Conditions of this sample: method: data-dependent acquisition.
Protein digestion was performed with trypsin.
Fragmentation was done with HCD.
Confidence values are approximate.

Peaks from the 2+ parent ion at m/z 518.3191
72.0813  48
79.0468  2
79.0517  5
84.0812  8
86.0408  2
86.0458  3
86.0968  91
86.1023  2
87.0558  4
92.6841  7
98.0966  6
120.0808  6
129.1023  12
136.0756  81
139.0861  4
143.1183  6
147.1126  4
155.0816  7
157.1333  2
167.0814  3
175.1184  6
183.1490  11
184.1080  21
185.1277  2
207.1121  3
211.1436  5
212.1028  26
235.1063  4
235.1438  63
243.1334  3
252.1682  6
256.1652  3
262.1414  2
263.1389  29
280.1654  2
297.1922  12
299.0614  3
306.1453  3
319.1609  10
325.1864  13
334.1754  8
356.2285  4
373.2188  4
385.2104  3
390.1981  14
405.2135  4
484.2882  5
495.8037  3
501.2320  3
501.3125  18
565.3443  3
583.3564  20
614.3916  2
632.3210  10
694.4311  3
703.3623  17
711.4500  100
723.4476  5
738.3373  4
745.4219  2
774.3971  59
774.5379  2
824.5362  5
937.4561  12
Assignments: 84.08 (K-17 immonium) | 86.10 (L/I immonium) | 87.06 (a1) | 129.10 (y1-18) | 147.11 (y1) | 184.11 (a2) | 212.10 (b2) | 297.19 (a3) | 325.19 (b3) | 356.23 (y6(2+)) | 484.29 (y4-17) | 501.31 (y4) | 565.34 (internal PLPTR) | 614.39 (y5) | 711.45 (y6) | 824.54 (y7)
Leading candidate: (+57.02)-GPIPLPTRK
Match probability: 65%
Observed mass: 1034.624 Da